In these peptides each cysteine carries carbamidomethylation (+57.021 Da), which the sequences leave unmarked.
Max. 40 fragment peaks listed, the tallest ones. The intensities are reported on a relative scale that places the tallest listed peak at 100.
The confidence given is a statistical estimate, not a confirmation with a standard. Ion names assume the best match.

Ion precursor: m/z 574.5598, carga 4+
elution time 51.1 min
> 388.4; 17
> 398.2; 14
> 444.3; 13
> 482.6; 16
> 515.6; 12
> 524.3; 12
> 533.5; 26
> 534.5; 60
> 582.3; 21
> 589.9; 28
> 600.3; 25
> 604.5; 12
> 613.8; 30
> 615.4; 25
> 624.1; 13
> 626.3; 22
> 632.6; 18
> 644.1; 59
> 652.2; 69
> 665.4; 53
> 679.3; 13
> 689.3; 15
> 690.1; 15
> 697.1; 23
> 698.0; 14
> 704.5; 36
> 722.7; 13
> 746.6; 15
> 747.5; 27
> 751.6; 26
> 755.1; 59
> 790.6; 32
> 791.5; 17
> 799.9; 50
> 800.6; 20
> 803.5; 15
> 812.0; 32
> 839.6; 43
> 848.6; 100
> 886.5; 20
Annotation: 665.4 -> y_5 | 615.4 -> y_10^2+ | 644.1 -> y_11^2+ +G | 751.6 -> y_14^2+ +GSA | 799.9 -> y_15^2+ +P | 848.6 -> y_16^2+ +P | 589.9 -> y_17^3+ +A | 632.6 -> y_19^3+ +AG | 704.5 -> y_21^3+ +SE | 600.3 -> b_7 | 582.3 -> b_14^2+ or b_7-18 | 679.3 -> y_12^2+ or b_8-18
First choice: AISEAGAPPGSAGPLLLQPQQHR (near certain)
Calculated monoisotopic mass: 2294.2131 Da | Matched intensity: 40% | Order not shown by the fragments: A1-I2, S3-E4, A5-G6, G10-A12, P14-Q18, P19-R23

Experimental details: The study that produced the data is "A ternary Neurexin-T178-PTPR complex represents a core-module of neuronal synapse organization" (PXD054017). Organisms in this study: Mus musculus and Rattus norvegicus. Brain or neuron membrane fractions solubilized in CL-91, affinity-purified, run briefly on SDS-PAGE, lanes cut in two sections, in-gel trypsin digest; nanoLC C18, acetic acid/acetonitrile gradient, Orbitrap Elite (CID top10) or Q Exactive HF-X (HCD top25), positive mode. The sample: material: brain membrane fraction; treatment: affinity purification with anti-NRX1A; method: Orbitrap Elite, CID top10. Digestion enzyme: trypsin. Fragmentation method: CID. Fragments were measured at unit resolution, so match them within 0.5 m/z.